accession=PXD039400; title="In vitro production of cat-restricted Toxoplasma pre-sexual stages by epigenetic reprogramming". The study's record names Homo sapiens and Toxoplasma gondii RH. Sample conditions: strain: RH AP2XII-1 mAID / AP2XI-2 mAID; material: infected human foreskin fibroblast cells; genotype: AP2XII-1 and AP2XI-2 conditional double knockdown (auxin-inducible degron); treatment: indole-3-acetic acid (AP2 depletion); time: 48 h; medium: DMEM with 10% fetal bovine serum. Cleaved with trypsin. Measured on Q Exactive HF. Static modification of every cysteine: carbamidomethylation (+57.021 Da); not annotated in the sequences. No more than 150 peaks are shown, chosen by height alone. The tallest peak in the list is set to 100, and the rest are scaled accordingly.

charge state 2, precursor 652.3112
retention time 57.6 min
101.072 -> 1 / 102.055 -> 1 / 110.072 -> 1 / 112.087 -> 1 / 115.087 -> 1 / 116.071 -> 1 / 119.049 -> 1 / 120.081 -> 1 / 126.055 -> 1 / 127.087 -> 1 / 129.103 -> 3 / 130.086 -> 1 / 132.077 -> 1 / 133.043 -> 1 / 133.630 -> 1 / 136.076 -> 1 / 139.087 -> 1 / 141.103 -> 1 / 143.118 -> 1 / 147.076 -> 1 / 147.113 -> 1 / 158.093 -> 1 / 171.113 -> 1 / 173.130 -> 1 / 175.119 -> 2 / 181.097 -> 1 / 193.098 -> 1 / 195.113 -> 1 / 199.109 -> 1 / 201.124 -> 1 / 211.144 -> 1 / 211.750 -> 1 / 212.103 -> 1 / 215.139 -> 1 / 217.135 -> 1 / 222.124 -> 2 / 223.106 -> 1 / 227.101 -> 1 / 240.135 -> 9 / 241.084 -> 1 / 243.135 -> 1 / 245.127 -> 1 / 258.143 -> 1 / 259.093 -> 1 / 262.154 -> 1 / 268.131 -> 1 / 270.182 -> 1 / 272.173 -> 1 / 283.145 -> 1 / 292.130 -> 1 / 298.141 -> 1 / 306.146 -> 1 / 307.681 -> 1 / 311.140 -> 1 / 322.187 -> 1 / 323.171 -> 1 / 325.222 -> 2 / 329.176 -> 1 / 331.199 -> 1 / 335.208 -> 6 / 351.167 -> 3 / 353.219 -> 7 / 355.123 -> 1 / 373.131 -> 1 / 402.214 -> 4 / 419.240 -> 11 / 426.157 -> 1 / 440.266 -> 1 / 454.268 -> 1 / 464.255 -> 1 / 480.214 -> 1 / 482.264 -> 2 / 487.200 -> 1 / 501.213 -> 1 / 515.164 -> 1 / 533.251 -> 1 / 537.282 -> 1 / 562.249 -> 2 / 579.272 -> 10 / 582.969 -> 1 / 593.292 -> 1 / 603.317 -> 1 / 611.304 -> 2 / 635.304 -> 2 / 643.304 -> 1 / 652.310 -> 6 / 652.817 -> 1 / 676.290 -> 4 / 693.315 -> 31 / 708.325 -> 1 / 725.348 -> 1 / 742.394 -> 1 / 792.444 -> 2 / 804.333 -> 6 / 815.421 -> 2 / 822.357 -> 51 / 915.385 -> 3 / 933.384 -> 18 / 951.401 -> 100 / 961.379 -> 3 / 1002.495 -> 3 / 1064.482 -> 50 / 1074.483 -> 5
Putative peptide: [Gln->pyro-Glu]-QKIEENCPFR (99%)
Molecular formula: C56H86N16O18S; Monoisotopic mass: 1302.6027 Da; Cleavages seen: 8 of 9; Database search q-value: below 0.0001
Marked peaks: 101.072 = Q immonium; 102.055 = E immonium; 112.087 = R-17 immonium; 120.081 = F immonium; 133.043 = C(cam) immonium; 158.093 = y1-17; 175.119 = y1; 215.139 = int(IE-28); 217.135 = int(PF-28); 222.124 = b2-18; 223.106 = b2-17; 240.135 = b2; 241.084 = int(EE-18); 243.135 = int(IE); 245.127 = int(PF); 259.093 = int(EE); 322.187 = y2; 325.222 = a3; 335.208 = b3-18; 353.219 = b3; 402.214 = y3-17; 419.240 = y3; 454.268 = a4; 464.255 = b4-18; 482.264 = b4; 562.249 = y4-17; 579.272 = y4; 593.292 = b5-18; 611.304 = b5; 643.304 = prec-18^2+; 652.310 = prec^2+; 652.817 = prec^2+ isotope; 676.290 = y5-17; 693.315 = y5; 708.325 = b6-17; 725.348 = b6; 822.357 = y6; 933.384 = y7-18; 951.401 = y7; 1064.482 = y8